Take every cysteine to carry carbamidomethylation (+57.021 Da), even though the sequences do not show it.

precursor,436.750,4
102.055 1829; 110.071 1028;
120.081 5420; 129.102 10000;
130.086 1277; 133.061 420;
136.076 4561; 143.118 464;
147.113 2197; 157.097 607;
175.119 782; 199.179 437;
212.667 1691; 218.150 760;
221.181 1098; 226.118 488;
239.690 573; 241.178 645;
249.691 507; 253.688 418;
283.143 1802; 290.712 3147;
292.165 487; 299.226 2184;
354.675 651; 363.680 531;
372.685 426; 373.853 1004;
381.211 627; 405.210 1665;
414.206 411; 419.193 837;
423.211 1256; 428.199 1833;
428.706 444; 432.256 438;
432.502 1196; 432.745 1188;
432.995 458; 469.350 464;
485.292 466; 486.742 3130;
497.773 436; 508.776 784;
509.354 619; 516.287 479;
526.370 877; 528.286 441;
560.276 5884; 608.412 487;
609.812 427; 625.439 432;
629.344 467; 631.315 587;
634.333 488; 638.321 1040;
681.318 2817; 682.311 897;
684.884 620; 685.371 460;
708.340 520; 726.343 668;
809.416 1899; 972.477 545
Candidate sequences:
  KKIVGVFYKGNEYAK [99%]
Modified residues: none
Chemical formula: C83H130N20O21
Monoisotopic mass: 1742.9719 Da
Share of listed intensity explained: 59%
Cleavages seen: 10 of 14
Neutral mass: 1742.971 Da
Order not fixed by the main ion series: I3-V4, G10-E12
Fragment ions: 102.055: imm. E, 120.081: imm. F, 129.102: b2++, 130.086: y1-NH3+, 136.076: imm. Y, 147.113: y1+, 157.097: VG internal, 218.150: y2+, 292.165: YK internal, 373.853: y9+++, 381.211: y3+, 405.210: y7++, 469.350: b4+, 486.742: y8++, 526.370: b5+, 560.276: y9++, 608.412: b6-NH3+, 609.812: y10++, 625.439: b6+, 638.321: y11++, 681.318: y6+, 809.416: y7+, 972.477: y8+

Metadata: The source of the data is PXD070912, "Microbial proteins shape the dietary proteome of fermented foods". Sample conditions: material: tempeh; extract: SDS lysate, S-Trap tryptic peptides. Protease: trypsin. How were the spectra acquired? On Orbitrap Exploris 480, using HCD.